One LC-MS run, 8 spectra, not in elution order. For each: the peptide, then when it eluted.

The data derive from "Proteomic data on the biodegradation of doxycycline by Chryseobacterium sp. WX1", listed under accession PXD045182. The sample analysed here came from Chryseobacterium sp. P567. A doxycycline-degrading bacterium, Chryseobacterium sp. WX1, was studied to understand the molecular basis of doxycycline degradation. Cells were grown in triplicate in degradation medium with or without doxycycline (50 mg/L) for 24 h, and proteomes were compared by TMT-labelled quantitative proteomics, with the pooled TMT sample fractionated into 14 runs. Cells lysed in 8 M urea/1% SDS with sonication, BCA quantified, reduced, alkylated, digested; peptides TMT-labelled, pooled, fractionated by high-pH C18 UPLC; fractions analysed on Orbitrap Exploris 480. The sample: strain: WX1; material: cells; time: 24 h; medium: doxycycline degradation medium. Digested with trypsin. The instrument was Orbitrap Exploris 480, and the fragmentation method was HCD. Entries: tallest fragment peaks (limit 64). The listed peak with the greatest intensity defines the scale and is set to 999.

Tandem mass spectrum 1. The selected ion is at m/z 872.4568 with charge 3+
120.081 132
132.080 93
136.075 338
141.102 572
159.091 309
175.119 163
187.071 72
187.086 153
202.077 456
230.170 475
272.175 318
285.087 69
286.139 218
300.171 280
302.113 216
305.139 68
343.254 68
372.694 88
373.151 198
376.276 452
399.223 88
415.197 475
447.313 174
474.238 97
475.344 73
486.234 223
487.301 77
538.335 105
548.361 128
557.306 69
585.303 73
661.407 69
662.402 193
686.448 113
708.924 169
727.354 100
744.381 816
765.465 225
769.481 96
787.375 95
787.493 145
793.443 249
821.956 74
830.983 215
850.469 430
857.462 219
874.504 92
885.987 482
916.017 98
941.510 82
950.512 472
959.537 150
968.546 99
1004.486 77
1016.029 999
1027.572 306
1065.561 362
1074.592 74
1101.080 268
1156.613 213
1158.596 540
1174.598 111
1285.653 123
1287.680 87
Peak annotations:
| m/z | ion |
|---|---|
| 175.119 | y1 +R |
| 487.301 | y5 |
| 744.381 | y7 +PC(cam) |
| 372.694 | y7^2 |
| 857.462 | y8 +I |
| 1027.572 | y10 +GI |
| 1156.613 | y11 +E |
| 1285.653 | y12 +E |
| 821.956 | y13^2 +K(tmt) |
| 850.469 | y14^2 +G |
| 885.987 | y15^2 +A |
| 950.512 | y16^2 +E |
| 1016.029 | y17^2 +M |
| 1065.561 | y18^2 +V |
| 1101.080 | y19^2 +A |
| 1158.596 | y20^2 +D |
| 300.171 | b2 +LW |
| 415.197 | b3 +D |
| 486.234 | b4 +A |
| 585.303 | b5 +V |
| 727.354 | y7-17 |
| 941.510 | y16-18^2 |
| 272.175 | a2 |
| 557.306 | a5 |
| 187.071 | int(DA) |
| 286.139 | int(DAV) |
| 302.113 | int(WD) |
| 373.151 | int(WDA) |
| 159.091 | imm W |
| 230.170 | whole tag |
Candidate peptides:
#1 LWDAVMEAGK(tmt)EEGIIPC(cam)GLAAR	high, 99%
Eluted at 39.5 min

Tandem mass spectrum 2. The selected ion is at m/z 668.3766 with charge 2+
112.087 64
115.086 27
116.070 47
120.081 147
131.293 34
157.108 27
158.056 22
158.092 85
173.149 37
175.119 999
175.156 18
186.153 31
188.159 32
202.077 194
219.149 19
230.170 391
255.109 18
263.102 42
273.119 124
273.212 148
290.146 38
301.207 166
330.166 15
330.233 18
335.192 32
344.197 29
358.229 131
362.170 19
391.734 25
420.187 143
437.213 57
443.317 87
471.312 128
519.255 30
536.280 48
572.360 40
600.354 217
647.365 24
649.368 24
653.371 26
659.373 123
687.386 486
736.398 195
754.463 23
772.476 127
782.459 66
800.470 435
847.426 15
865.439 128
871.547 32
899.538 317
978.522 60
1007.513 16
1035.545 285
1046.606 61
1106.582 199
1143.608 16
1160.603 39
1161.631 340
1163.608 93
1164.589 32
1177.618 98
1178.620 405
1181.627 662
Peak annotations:
| m/z | ion |
|---|---|
| 175.119 | y1 +R |
| 290.146 | y2 +D |
| 437.213 | y3 +F |
| 536.280 | y4 +V |
| 649.368 | y5 +I |
| 736.398 | y6 +S |
| 865.439 | y7 +E |
| 978.522 | y8 +I |
| 1035.545 | y9 +G |
| 301.207 | b1 +(tmt)-A |
| 358.229 | b2 +G |
| 471.312 | b3 +I |
| 600.354 | b4 +E |
| 687.386 | b5 +S |
| 800.470 | b6 +I |
| 899.538 | b7 +V |
| 1046.606 | b8 +F |
| 1161.631 | b9 +D |
| 157.108 | y1-18 |
| 158.092 | y1-17 |
| 273.119 | y2-17 |
| 420.187 | y3-17 |
| 519.255 | y4-17 |
| 847.426 | y7-18 |
| 782.459 | b6-18 |
| 273.212 | a1 |
| 330.233 | a2 |
| 443.317 | a3 |
| 572.360 | a4 |
| 772.476 | a6 |
| 871.547 | a7 |
| 659.373 | prec-18^2 |
| 263.102 | int(FD) |
| 330.166 | int(IES) |
| 362.170 | int(VFD) |
| 112.087 | imm R-17 |
| 120.081 | imm F |
| 230.170 | whole tag |
Candidate peptides:
#1 (tmt)-AGIESIVFDR	high, 99%
Eluted at 35.8 min

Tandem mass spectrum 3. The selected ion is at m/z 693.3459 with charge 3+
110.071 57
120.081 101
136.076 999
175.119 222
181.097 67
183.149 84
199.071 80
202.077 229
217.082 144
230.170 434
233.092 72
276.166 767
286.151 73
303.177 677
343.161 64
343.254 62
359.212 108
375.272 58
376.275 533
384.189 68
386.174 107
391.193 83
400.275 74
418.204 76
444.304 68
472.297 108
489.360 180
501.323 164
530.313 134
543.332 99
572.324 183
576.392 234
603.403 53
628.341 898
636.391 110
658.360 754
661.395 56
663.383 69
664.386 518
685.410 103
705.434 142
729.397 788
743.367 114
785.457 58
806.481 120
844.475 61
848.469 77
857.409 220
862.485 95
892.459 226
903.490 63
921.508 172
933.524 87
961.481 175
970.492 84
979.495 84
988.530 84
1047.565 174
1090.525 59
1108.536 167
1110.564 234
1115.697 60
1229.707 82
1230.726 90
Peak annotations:
| m/z | ion |
|---|---|
| 175.119 | y1 +R |
| 303.177 | y2 +Q |
| 418.204 | y3 +D |
| 628.341 | y5 +PI |
| 743.367 | y6 +D |
| 857.409 | y7 +N |
| 970.492 | y8 +L |
| 359.212 | b1 +(tmt)-E |
| 472.297 | b2 +I |
| 543.332 | b3 +A |
| 658.360 | b4 +N(deam) |
| 729.397 | b5 +A |
| 892.459 | b6 +Y |
| 979.495 | b7 +S |
| 1108.536 | b8 +E |
| 286.151 | y2-17 |
| 961.481 | b7-18 |
| 1090.525 | b8-18 |
| 444.304 | a2 |
| 199.071 | int(SE-18) |
| 217.082 | int(SE) |
| 343.161 | int(LND) |
| 136.076 | imm Y |
| 230.170 | whole tag |
Candidate peptides:
#1 (tmt)-EIAN(deam)AYSELNDPIDQR	high, 99%
Eluted at 32.8 min

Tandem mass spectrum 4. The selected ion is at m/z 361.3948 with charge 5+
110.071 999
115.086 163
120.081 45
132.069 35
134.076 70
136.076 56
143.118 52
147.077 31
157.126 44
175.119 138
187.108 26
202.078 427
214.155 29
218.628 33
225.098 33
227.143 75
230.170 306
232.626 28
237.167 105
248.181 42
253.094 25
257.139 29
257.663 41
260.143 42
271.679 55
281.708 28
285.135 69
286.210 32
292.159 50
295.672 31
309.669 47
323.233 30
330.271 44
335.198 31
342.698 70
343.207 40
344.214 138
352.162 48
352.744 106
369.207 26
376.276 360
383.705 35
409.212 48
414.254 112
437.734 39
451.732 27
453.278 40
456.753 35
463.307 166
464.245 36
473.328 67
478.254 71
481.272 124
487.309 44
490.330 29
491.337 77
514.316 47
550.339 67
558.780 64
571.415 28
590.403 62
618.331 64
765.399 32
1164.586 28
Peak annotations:
| m/z | ion |
|---|---|
| 376.276 | y1 +K(tmt) |
| 463.307 | y2 +S |
| 550.339 | y3 +S |
| 344.214 | b1 +(tmt)-N |
| 481.272 | b2 +H |
| 618.331 | b3 +H |
| 309.669 | b3^2 |
| 765.399 | b4 +F |
| 451.732 | b5^2 +H |
| 558.780 | b7^2 +VD |
| 335.198 | y4-18^2 |
| 464.245 | b2-17 |
| 232.626 | b2-17^2 |
| 453.278 | a2 |
| 225.098 | int(HS) |
| 253.094 | int(DH) |
| 257.139 | int(HF-28) |
| 285.135 | int(HF) |
| 352.162 | int(HVD) |
| 110.071 | imm H |
| 120.081 | imm F |
| 230.170 | whole tag |
Candidate peptides:
#1 (tmt)-NHHFHVDHSSK(tmt)	high, 99%
Eluted at 9.6 min

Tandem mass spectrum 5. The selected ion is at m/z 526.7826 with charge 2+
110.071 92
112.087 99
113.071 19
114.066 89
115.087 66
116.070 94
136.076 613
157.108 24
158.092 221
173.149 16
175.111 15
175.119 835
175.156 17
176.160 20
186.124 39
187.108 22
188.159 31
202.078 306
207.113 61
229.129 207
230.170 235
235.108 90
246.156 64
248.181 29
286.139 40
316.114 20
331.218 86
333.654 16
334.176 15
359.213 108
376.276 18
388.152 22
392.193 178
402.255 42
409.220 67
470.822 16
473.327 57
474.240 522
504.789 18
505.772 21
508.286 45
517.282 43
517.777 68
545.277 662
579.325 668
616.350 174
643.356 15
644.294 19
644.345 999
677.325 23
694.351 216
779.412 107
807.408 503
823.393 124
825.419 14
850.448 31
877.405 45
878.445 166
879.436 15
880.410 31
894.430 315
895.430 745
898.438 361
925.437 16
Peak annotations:
| m/z | ion |
|---|---|
| 175.119 | y1 +R |
| 246.156 | y2 +A |
| 409.220 | y3 +Y |
| 508.286 | y4 +V |
| 579.325 | y5 +A |
| 694.351 | y6 +N(deam) |
| 359.213 | b1 +(tmt)-E |
| 474.240 | b2 +N(deam) |
| 545.277 | b3 +A |
| 644.345 | b4 +V |
| 807.408 | b5 +Y |
| 878.445 | b6 +A |
| 157.108 | y1-18 |
| 158.092 | y1-17 |
| 229.129 | y2-17 |
| 392.193 | y3-17 |
| 677.325 | y6-17 |
| 331.218 | a1 |
| 517.282 | a3 |
| 616.350 | a4 |
| 779.412 | a5 |
| 850.448 | a6 |
| 517.777 | prec-18^2 |
| 207.113 | int(YA-28) |
| 235.108 | int(YA) |
| 286.139 | int(N(deam)AV) |
| 334.176 | int(AVY) |
| 112.087 | imm R-17 |
| 136.076 | imm Y |
| 230.170 | whole tag |
Candidate peptides:
#1 (tmt)-EN(deam)AVYAR	high, 99%
Eluted at 14.4 min

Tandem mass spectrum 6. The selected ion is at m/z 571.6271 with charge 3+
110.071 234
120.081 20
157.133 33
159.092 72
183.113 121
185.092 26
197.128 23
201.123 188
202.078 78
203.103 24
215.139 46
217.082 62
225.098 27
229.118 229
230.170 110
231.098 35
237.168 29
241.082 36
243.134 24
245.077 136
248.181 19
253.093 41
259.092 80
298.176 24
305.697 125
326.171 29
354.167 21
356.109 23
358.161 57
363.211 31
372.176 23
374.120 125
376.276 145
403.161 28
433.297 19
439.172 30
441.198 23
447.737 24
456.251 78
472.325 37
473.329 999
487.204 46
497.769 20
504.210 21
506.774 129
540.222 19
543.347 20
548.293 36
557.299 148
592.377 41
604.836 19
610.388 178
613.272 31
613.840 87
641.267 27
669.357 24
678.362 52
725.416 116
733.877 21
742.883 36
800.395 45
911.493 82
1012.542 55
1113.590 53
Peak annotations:
| m/z | ion |
|---|---|
| 376.276 | y1 +K(tmt) |
| 473.329 | y2 +P |
| 237.168 | y2^2 |
| 610.388 | y3 +H |
| 305.697 | y3^2 |
| 725.416 | y4 +D |
| 363.211 | y4^2 |
| 911.493 | y5 +W |
| 456.251 | y5^2 |
| 1012.542 | y6 +T |
| 506.774 | y6^2 |
| 1113.590 | y7 +T |
| 557.299 | y7^2 |
| 613.840 | y8^2 +L |
| 678.362 | y9^2 +E |
| 742.883 | y10^2 +E |
| 800.395 | y11^2 +D |
| 229.118 | b2 +LD |
| 358.161 | b3 +E |
| 487.204 | b4 +E |
| 592.377 | y3-18 |
| 447.737 | y5-17^2 |
| 497.769 | y6-18^2 |
| 548.293 | y7-18^2 |
| 604.836 | y8-18^2 |
| 669.357 | y9-18^2 |
| 733.877 | y10-18^2 |
| 201.123 | a2 |
| 185.092 | int(TT-18) |
| 197.128 | int(LT-18) |
| 203.103 | int(TT) |
| 215.139 | int(LT) |
| 217.082 | int(DE-28) |
| 225.098 | int(DH-28) |
| 231.098 | int(EE-28) |
| 241.082 | int(EE-18) |
| 243.134 | int(EL) |
| 245.077 | int(DE) |
| 253.093 | int(DH) |
| 259.092 | int(EE) |
| 354.167 | int(EEL-18) |
| 356.109 | int(DEE-18) |
| 372.176 | int(EEL) |
| 374.120 | int(DEE) |
| 403.161 | int(TWD) |
| 439.172 | int(WDH) |
| 504.210 | int(TTWD) |
| 540.222 | int(TWDH) |
| 110.071 | imm H |
| 159.092 | imm W |
| 230.170 | whole tag |
Candidate peptides:
#1 LDEELTTWDHPK(tmt)	high, 99%
Eluted at 26.6 min

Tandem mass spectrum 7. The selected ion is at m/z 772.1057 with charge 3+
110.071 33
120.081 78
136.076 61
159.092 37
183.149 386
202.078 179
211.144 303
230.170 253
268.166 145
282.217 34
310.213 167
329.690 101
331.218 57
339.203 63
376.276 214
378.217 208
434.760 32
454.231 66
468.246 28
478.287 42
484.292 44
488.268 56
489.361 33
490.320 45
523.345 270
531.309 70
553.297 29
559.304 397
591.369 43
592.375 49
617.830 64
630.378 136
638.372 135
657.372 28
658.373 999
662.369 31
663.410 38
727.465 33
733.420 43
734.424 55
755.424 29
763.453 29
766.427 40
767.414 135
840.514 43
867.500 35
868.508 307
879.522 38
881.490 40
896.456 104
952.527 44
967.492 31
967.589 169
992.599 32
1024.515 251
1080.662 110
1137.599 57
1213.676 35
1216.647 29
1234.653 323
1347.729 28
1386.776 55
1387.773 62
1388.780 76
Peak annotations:
| m/z | ion |
|---|---|
| 376.276 | y1 +K(tmt) |
| 523.345 | y2 +F |
| 638.372 | y3 +D |
| 767.414 | y4 +E |
| 896.456 | y5 +E |
| 967.492 | y6 +A |
| 1024.515 | y7 +G |
| 1137.599 | y8 +I |
| 1234.653 | y9 +P |
| 617.830 | y9^2 |
| 1347.729 | y10 +L |
| 488.268 | b3 +(tmt)-GSN |
| 559.304 | b4 +A |
| 658.373 | b5 +V |
| 755.424 | b6 +P |
| 868.508 | b7 +I |
| 1080.662 | b9 +VL |
| 1216.647 | y9-18 |
| 531.309 | a4 |
| 630.378 | a5 |
| 840.514 | a7 |
| 766.427 | prec-17^3 |
| 183.149 | int(PI-28) |
| 211.144 | int(PI) |
| 268.166 | int(AVP) |
| 310.213 | int(VPI) |
| 339.203 | int(PIGA) |
| 468.246 | int(PIGAE) |
| 120.081 | imm F |
| 230.170 | whole tag |
Candidate peptides:
#1 (tmt)-GSNAVPIVLPIGAEEDFK(tmt)	high, 99%
Eluted at 42.0 min

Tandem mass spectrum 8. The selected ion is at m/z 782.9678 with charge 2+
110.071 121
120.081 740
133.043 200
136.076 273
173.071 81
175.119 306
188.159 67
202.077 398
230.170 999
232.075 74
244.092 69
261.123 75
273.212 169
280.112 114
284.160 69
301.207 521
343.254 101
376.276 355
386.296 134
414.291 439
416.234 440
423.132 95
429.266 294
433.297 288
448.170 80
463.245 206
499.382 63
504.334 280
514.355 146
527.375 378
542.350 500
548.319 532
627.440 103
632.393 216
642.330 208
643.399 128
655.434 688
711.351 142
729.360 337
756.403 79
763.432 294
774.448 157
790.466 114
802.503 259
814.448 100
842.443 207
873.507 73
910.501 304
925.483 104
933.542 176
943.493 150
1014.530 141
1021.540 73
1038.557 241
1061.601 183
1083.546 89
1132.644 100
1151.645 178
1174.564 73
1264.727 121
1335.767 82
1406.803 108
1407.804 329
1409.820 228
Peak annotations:
| m/z | ion |
|---|---|
| 376.276 | y1 +K(tmt) |
| 433.297 | y2 +G |
| 504.334 | y3 +A |
| 632.393 | y4 +Q |
| 763.432 | y5 +M |
| 910.501 | y6 +F |
| 1038.557 | y7 +Q |
| 1151.645 | y8 +L |
| 1264.727 | y9 +L |
| 301.207 | b1 +(tmt)-A |
| 414.291 | b2 +L |
| 527.375 | b3 +L |
| 655.434 | b4 +Q |
| 802.503 | b5 +F |
| 933.542 | b6 +M |
| 1061.601 | b7 +Q |
| 1132.644 | b8 +A |
| 1021.540 | y7-17 |
| 273.212 | a1 |
| 386.296 | a2 |
| 499.382 | a3 |
| 627.440 | a4 |
| 774.448 | prec-17^2 |
| 120.081 | imm F |
| 230.170 | whole tag |
Candidate peptides:
#1 (tmt)-ALLQFMQAGK(tmt)	high, 99%
Eluted at 41.5 min